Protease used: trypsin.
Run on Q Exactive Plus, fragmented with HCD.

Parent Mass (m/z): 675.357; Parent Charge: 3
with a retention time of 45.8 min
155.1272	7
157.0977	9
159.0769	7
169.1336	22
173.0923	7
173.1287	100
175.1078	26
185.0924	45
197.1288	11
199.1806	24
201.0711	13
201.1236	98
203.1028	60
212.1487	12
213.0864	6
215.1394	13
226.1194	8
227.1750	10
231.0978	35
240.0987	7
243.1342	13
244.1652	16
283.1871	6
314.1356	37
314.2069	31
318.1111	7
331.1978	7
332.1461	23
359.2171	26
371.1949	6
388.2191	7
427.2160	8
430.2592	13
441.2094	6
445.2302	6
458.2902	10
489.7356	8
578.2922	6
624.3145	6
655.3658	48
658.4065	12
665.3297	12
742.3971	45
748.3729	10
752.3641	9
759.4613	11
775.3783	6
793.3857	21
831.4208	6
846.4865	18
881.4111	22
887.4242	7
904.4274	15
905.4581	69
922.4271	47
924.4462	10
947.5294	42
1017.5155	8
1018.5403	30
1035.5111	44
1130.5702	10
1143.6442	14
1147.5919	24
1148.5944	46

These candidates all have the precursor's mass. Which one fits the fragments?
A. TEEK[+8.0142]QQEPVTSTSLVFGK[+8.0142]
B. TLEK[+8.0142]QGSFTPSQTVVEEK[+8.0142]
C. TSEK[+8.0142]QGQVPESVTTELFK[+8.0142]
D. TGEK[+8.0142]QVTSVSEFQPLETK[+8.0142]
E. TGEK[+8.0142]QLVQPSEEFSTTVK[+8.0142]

Which one? A, TEEK[+8.0142]QQEPVTSTSLVFGK[+8.0142].

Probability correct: 99%
Explained peaks: 155.1272 [y1+]; 212.1487 [y2+]; 359.2171 [y3+]; 458.2902 [y4+]; 658.4065 [y6+]; 846.4865 [y8+]; 947.5294 [y9+]; 1143.6442 [y11+]; 231.0978 [b2+]; 624.3145 [b5+]; 752.3641 [b6+]; 881.4111 [b7+]; 441.2094 [b7++]; 489.7356 [b8++]; 213.0864 [b2-H2O+]; 775.3783 [b14-NH3++]; 203.1028 [a2+]; 332.1461 [a3+]